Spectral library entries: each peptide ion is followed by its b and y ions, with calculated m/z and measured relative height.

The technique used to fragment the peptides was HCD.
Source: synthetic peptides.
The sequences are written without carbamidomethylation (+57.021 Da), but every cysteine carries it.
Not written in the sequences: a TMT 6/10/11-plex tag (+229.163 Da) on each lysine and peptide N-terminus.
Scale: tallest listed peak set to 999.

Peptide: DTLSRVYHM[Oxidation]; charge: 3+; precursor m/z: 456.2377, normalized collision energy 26
166.05 270 y1
303.11 40 y2
345.20 60 b1
401.73 70 b5 2+
446.24 70 b2
466.18 10 y3
511.76 50 y8 2+
532.80 649 b7 2+
559.33 40 b3
565.24 10 y4
601.33 999 b8 2+
646.36 10 b4
808.38 10 y6
1064.59 20 b7

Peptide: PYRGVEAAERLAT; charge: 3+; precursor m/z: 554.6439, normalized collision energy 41
120.07 566 y1
191.10 183 y2
323.70 450 b3 2+
352.21 83 b4 2+
401.74 100 b5 2+
460.29 266 y4
466.26 616 b6 2+
490.29 666 b2
501.78 583 b7 2+
537.30 816 b8 2+
589.33 200 y5
601.82 999 b9 2+
660.37 500 y6
668.35 83 y12 2+
679.87 83 b10 2+
731.40 866 y7
860.45 433 y8
959.52 100 y9
1016.54 383 y10
1202.64 166 b9

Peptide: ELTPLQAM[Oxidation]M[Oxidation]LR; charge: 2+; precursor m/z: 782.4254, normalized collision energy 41
175.12 490 y1
288.20 180 y2
359.21 999 b1
435.24 20 y3
472.30 549 b2
573.34 889 b3
670.40 50 b4
783.48 400 b5
911.54 180 b6
982.58 110 b7